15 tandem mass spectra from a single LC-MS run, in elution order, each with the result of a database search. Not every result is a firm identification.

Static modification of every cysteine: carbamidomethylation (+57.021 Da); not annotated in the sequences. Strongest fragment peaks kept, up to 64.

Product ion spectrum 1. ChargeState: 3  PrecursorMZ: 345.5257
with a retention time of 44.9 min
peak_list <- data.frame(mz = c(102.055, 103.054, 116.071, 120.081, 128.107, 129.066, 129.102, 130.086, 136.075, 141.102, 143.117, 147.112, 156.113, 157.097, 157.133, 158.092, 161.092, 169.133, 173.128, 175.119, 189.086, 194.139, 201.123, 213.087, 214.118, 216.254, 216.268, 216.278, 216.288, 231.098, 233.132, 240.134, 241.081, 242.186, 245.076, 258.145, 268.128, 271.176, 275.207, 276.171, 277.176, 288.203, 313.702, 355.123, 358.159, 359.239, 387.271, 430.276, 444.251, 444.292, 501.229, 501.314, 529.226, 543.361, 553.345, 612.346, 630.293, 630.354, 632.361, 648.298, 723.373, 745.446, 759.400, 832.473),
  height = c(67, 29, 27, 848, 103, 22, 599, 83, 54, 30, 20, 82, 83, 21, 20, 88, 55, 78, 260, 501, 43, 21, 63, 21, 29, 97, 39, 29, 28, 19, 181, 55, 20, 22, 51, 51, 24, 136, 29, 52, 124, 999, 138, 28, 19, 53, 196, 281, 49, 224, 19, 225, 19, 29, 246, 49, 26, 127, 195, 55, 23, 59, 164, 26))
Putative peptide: unidentified
Neutral mass: 1033.555 Da

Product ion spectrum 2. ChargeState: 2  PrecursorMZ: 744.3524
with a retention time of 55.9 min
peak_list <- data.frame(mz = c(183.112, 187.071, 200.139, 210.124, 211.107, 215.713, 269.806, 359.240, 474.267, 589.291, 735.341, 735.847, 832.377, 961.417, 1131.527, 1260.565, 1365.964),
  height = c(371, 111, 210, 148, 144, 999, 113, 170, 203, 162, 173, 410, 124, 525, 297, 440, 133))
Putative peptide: QVEGIENEN(deam)DLAR - 98%
Error: +0.2 ppm
Backbone bonds with an ion: 7 of 12
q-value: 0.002
Neutral mass: 1486.690 Da
Peak annotations: int. EG 187.07; a_2+ 200.14; b_2-H2O+ 210.12; b_2-NH3+ 211.11; y_3+ 359.24; y_4+ 474.27; y_5+ 589.29; prec-H2O++ 735.34; y_7+ 832.38; y_8+ 961.42; y_10+ 1131.53; y_11+ 1260.57

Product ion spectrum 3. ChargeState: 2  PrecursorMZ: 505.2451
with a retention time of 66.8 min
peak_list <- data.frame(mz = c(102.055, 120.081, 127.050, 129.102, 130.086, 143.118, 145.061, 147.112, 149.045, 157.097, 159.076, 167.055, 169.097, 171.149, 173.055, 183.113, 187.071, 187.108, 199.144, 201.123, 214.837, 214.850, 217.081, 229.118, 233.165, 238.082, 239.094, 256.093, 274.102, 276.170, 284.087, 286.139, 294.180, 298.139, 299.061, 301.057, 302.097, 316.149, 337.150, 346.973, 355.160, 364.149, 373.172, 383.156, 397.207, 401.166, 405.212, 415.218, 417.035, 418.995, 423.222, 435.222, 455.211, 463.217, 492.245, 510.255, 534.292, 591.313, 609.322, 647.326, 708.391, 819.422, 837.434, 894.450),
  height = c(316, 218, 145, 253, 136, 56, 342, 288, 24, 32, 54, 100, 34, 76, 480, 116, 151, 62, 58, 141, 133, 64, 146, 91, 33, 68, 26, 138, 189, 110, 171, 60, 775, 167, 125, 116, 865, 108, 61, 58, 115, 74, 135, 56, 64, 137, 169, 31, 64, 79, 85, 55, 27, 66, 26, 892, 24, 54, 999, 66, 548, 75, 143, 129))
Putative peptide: N(deam)GEVVSEFK - 99%
Error: -0.7 ppm
Backbone bonds with an ion: 8 of 8
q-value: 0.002
Neutral mass: 1008.476 Da
Peak annotations: immonium E 102.06; immonium F 120.08; y_1-H2O+ 129.10; y_1-NH3+ 130.09; a_2+ 145.06; y_1+ 147.11; int. GE-CO 159.08; int. VS-H2O 169.10; int. VV-CO 171.15; b_2+ 173.06; int. GE 187.07; int. VS 187.11; int. VV 199.14; int. EV-CO 201.12; int. SE 217.08; int. EV 229.12; a_3+ 274.10; y_2-H2O+ 276.17; b_3-H2O+ 284.09; int. GEV 286.14; y_2+ 294.18; int. VSE-H2O 298.14; b_3+ 302.10; int. VSE 316.15; int. SEF 364.15; a_4+ 373.17; b_4-H2O+ 383.16; b_4+ 401.17; y_3-H2O+ 405.21; int. EVVS 415.22; y_3+ 423.22; int. VSEF 463.22; y_4-H2O+ 492.25; y_4+ 510.26; y_5-H2O+ 591.31; y_5+ 609.32; y_6+ 708.39; y_7-H2O+ 819.42; y_7+ 837.43; y_8+ 894.45

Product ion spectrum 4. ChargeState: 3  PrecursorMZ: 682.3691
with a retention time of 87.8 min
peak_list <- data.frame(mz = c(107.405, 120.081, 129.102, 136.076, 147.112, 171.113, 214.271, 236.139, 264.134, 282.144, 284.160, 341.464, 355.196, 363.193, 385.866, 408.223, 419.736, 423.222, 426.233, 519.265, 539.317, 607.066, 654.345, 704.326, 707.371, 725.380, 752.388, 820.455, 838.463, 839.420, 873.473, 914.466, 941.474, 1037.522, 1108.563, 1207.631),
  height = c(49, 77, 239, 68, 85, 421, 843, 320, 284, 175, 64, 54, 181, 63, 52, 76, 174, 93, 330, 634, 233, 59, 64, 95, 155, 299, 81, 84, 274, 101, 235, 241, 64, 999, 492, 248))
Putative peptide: (ac)-EKPSVAAIVAPTSSNKFEK - 80%
Neutral mass: 2044.085 Da
Peak annotations: immonium F 120.08; y_1-H2O+ 129.10; y_1+ 147.11; int. VA 171.11; b_2-H2O+ 282.14; int. PSV 284.16; int. PSVA 355.20; b_7++ 363.19; b_8++ 419.74; y_3+ 423.22; int. PSVAA 426.23; y_9++ 519.27; int. PSVAAI 539.32; b_6+ 654.35; b_7-H2O+ 707.37; b_7+ 725.38; y_6+ 752.39; b_8-H2O+ 820.46; b_8+ 838.46; y_7+ 839.42; y_17++ 873.47; b_18-NH3++ 941.47; y_9+ 1037.52; y_10+ 1108.56; y_11+ 1207.63

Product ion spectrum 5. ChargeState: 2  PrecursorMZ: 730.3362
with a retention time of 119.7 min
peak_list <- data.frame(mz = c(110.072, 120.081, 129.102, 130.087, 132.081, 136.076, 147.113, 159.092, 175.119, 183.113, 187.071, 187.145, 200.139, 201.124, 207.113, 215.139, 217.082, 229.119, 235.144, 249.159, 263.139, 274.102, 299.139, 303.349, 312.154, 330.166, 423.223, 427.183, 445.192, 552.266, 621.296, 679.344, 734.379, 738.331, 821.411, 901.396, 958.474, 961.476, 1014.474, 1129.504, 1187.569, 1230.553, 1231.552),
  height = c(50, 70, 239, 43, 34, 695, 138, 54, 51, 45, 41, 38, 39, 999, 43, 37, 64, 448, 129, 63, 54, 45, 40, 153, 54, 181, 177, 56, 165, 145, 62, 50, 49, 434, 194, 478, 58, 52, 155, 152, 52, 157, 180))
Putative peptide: DLTDLYGEEFEK at M+1 - 99%
Backbone bonds with an ion: 8 of 11
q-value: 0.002
Neutral mass: 1458.658 Da (M+1 peak)
Peak annotations: immonium F 120.08; y_1-H2O+ 129.10; y_1-NH3+ 130.09; immonium Y 136.08; y_1+ 147.11; int. GE 187.07; int. LT-CO 187.15; a_2+ 201.12; int. LT 215.14; int. TD 217.08; b_2+ 229.12; b_3-H2O+ 312.15; b_3+ 330.17; y_3+ 423.22; b_4-H2O+ 427.18; b_4+ 445.19; y_4+ 552.27; y_6+ 738.33; y_7+ 901.40; y_8+ 1014.47; y_9+ 1129.50; y_10+ 1230.55; y_10+ isotope 1231.55

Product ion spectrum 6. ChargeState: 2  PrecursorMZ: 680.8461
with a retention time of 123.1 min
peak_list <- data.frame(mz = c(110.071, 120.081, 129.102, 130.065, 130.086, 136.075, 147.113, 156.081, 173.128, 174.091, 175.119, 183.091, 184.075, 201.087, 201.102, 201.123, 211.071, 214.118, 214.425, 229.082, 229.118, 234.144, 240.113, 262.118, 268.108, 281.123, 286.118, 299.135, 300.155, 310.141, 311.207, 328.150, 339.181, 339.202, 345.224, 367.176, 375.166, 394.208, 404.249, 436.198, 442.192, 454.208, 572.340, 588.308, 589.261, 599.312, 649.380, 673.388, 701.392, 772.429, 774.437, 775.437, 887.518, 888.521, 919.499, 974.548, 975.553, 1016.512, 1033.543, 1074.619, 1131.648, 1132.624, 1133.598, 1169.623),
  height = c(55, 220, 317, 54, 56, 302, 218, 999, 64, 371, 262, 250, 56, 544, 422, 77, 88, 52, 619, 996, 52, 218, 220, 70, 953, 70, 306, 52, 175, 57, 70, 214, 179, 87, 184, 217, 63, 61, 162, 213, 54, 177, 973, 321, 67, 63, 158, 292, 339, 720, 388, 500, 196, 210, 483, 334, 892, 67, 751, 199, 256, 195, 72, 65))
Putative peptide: (ac)-DAVNFAIQDAVR - 65%
Neutral mass: 1359.678 Da
Peak annotations: immonium F 120.08; y_1+ 175.12; a_2+ 201.09; b_2-H2O+ 211.07; b_2+ 229.08; a_3+ 300.16; b_3-H2O+ 310.14; b_3+ 328.15; y_3+ 345.22; b_4+ 442.19; y_5+ 588.31; b_5+ 589.26; y_6+ 701.39; y_7+ 772.43; y_8+ 919.50; y_9-NH3+ 1016.51; y_9+ 1033.54

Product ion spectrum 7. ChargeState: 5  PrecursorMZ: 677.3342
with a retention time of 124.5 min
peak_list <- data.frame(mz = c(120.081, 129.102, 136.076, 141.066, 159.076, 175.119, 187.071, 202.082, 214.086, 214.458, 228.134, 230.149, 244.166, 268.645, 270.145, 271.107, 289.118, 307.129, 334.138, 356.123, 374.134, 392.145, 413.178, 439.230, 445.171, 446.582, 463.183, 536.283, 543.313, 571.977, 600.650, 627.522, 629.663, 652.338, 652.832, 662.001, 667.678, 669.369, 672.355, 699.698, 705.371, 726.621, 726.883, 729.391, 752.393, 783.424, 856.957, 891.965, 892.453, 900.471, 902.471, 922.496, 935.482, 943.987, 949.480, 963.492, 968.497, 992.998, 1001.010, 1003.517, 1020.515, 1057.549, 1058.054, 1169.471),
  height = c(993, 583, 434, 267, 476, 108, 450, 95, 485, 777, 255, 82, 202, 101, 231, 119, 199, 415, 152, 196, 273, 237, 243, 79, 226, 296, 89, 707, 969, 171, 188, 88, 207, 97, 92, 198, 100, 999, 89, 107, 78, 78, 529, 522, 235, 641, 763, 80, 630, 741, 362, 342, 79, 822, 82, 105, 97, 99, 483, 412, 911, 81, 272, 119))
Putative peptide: GEFM(ox)TDTKGEGVLNSSFLDFRPATTKPYTR at M+1 - 90%
Backbone bonds with an ion: 14 of 29
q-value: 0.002
Neutral mass: 3381.635 Da (M+1 peak)
Peak annotations: immonium F 120.08; immonium Y 136.08; a_2+ 159.08; y_1+ 175.12; b_2+ 187.07; int. NS 202.08; int. LN 228.13; int. TK 230.15; y_4++ 268.65; int. PAT 270.15; b_3+ 334.14; y_3+ 439.23; y_11+++ 446.58; y_4+ 536.28; y_15+++ 600.65; y_16+++ 629.66; y_17+++ 667.68; y_11++ 669.37; y_18+++ 705.37; y_12++ 726.88; y_13++ 783.42; y_14++ 856.96; y_15-NH3++ 891.97; y_15++ 900.47; y_16-NH3++ 935.48; y_16++ 943.99; y_17++ 1001.01; y_18++ 1057.55; y_18++ isotope 1058.05; b_11+ 1169.47

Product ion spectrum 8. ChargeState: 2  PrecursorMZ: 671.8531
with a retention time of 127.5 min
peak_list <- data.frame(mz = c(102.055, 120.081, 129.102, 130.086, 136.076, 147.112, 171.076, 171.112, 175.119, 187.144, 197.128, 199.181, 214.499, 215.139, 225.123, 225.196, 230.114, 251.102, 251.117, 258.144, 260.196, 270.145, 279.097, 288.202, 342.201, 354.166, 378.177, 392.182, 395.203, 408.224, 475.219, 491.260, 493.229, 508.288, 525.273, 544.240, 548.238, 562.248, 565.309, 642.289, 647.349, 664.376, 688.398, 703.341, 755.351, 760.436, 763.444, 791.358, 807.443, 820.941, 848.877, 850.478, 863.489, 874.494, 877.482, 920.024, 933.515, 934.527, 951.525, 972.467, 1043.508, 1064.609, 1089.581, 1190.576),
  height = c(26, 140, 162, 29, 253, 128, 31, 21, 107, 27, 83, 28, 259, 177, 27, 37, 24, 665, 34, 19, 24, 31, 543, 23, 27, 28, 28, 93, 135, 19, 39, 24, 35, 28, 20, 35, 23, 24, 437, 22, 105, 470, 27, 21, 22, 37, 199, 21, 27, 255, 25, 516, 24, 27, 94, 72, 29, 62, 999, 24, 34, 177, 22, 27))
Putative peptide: DYITSVVGIGYR - 99%
Error: -0.9 ppm
Backbone bonds with an ion: 9 of 11
Neutral mass: 1341.692 Da
Peak annotations: immonium Y 136.08; int. GI 171.11; y_1+ 175.12; int. IT-CO 187.14; int. IT-H2O 197.13; int. IT 215.14; a_2+ 251.10; b_2+ 279.10; y_3-NH3+ 378.18; b_3+ 392.18; y_3+ 395.20; b_4-H2O+ 475.22; y_4-NH3+ 491.26; b_4+ 493.23; y_4+ 508.29; b_5-H2O+ 562.25; y_5+ 565.31; y_6-NH3+ 647.35; y_6+ 664.38; y_7+ 763.44; y_8+ 850.48; y_9-H2O+ 933.52; y_9+ 951.53; y_10+ 1064.61

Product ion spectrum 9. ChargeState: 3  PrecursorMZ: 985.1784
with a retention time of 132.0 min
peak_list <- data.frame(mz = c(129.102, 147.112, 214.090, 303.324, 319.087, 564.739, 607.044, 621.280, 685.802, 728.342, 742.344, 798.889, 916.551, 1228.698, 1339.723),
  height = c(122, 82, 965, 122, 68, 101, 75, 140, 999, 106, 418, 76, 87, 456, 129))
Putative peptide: SRVEHENEM(ox)LEIIKPTNPDFIILAK at M+1 - 80%; else SRVEHENEM(ox)LEIIKPTN(deam)PDFIILAK - 10%
Neutral mass: 2952.513 Da (M+1 peak)
Peak annotations, assuming the first: y_1-H2O+ 129.10; y_1+ 147.11; b_9++ 564.74; b_10++ 621.28; b_11++ 685.80; b_12++ 742.34; b_13++ 798.89; y_8+ 916.55; y_11+ 1228.70

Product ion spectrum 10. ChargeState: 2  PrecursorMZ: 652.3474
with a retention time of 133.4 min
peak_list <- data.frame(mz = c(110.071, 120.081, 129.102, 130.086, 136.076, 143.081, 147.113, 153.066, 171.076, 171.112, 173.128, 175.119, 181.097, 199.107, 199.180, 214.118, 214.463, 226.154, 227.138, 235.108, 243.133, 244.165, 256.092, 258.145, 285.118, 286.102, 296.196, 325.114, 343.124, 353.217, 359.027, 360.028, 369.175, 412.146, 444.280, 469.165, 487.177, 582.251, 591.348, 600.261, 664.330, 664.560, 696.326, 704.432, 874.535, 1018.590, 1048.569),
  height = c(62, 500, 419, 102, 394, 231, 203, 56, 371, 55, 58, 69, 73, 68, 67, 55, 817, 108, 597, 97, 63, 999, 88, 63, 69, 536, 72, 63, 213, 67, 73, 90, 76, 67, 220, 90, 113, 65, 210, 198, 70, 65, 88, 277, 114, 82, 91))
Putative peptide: (+26)-SGDGSGLLFSLPK - 90%
Error: -1.3 ppm
Backbone bonds with an ion: 10 of 12
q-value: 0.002
Neutral mass: 1302.680 Da
Peak annotations: immonium F 120.08; y_1-H2O+ 129.10; y_1-NH3+ 130.09; a_2+ 143.08; y_1+ 147.11; b_2-H2O+ 153.07; b_2+ 171.08; int. GL 171.11; y_2-H2O+ 226.15; y_2-NH3+ 227.14; int. FS 235.11; y_2+ 244.17; int. SGL 258.15; b_3+ 286.10; b_4-H2O+ 325.11; b_4+ 343.12; b_5-H2O+ 412.15; y_4+ 444.28; b_6-H2O+ 469.17; b_6+ 487.18; b_7-H2O+ 582.25; y_5+ 591.35; b_7+ 600.26; y_6+ 704.43; y_8+ 874.54; y_10+ 1018.59

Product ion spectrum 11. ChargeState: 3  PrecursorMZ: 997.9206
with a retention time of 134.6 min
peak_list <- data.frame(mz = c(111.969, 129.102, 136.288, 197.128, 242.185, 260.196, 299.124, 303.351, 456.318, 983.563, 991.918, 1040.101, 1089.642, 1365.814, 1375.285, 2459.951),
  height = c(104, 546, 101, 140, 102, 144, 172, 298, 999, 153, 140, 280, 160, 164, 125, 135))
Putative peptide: LKDNQTLVLGGLITNDKTLQVNGVPVLK at M+1 - 90%
Backbone bonds with an ion: 7 of 27
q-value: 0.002
Neutral mass: 2990.740 Da (M+1 peak)
Peak annotations: y_1-H2O+ 129.10; int. VP 197.13; b_2+ 242.19; y_2+ 260.20; y_4+ 456.32; y_19++ 983.56; prec-NH3+++ 991.92; y_20++ 1040.10; y_21++ 1089.64; b_13+ 1365.81; y_26++ 1375.29

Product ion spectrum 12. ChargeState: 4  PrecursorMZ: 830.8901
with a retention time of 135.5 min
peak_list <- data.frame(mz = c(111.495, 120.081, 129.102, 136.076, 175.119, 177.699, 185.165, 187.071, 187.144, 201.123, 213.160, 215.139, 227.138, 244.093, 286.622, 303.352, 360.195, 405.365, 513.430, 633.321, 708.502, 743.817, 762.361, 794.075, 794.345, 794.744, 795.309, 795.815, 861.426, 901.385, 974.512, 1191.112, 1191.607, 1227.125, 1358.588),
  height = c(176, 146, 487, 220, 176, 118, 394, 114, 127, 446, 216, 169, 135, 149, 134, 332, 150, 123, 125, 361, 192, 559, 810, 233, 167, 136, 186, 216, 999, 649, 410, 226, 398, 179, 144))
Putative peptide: VIM(ox)QDCGTHEGIEVTDIADGSTLVESLEER at M+1 - 90%
Backbone bonds with an ion: 9 of 29
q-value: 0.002
Neutral mass: 3319.531 Da (M+1 peak)
Peak annotations: y_1+ 175.12; a_2+ 185.17; int. EG 187.07; int. TL-CO 187.14; int. VT 201.12; b_2+ 213.16; int. TL 215.14; int. QD 244.09; b_3+ 360.20; y_5+ 633.32; b_13++ 743.82; y_6+ 762.36; y_7+ 861.43; b_16++ 901.39; y_8+ 974.51

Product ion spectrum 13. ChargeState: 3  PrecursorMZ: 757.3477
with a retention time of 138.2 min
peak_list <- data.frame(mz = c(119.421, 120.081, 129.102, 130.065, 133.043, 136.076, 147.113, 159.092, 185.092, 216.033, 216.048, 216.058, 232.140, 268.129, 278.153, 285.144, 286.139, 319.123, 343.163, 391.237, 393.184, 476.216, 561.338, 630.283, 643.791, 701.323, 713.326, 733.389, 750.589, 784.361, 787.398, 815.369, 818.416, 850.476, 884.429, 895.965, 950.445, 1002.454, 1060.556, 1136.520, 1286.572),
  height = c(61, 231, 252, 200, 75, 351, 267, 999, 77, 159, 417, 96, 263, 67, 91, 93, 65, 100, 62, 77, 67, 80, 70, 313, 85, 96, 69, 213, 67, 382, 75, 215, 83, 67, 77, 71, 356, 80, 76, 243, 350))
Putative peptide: TDKMPTLWCWGCGDGIIMK at M+1 - 99%
Backbone bonds with an ion: 9 of 18
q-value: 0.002
Neutral mass: 2269.021 Da (M+1 peak)
Peak annotations: y_1-H2O+ 129.10; immonium C(cam) 133.04; y_1+ 147.11; immonium W 159.09; y_2+ 278.15; int. DGI 286.14; int. GDGI 343.16; y_3+ 391.24; b_4+ 476.22; y_5+ 561.34; y_7+ 733.39; b_7+ 787.40; y_9+ 950.45; y_10+ 1136.52

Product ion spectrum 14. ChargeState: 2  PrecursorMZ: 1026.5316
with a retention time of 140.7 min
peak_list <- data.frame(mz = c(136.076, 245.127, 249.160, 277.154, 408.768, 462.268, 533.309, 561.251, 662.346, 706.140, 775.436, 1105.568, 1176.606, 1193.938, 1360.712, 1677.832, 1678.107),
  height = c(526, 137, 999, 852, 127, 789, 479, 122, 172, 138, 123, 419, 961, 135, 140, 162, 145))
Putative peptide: YIVGN(deam)GSAIAGCIIEAPFAK - 70%; else YIVGNGSAIAGCIIEAPFAK at M+1 - 15%
Neutral mass: 2051.049 Da
Peak annotations, assuming the first: immonium Y 136.08; int. PF 245.13; a_2+ 249.16; b_2+ 277.15; y_4+ 462.27; y_5+ 533.31; y_6+ 662.35; y_7+ 775.44; y_10+ 1105.57; y_11+ 1176.61; y_13+ 1360.71

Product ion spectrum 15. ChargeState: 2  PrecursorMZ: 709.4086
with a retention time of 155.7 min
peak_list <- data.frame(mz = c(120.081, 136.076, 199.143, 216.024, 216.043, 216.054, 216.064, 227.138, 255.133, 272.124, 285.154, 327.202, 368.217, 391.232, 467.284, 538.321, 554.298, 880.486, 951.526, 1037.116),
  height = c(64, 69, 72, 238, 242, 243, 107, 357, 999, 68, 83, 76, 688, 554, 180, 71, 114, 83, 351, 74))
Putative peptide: (+26)-IDLVAVNLYPFK - 90%
Error: +0.7 ppm
Backbone bonds with an ion: 6 of 11
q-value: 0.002
Neutral mass: 1416.803 Da
Peak annotations: immonium F 120.08; immonium Y 136.08; a_2+ 227.14; b_2+ 255.13; int. AVN 285.15; int. VNL 327.20; b_3+ 368.22; y_3+ 391.23; b_4+ 467.28; b_5+ 538.32; y_4+ 554.30; y_7+ 880.49; y_8+ 951.53

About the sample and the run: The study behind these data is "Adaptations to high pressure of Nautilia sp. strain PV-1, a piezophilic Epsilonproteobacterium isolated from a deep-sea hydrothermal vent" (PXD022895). This sample is of Nautilia sp. PV-1 origin. The peptides result from digestion with trypsin. Instrument = Q Exactive HF.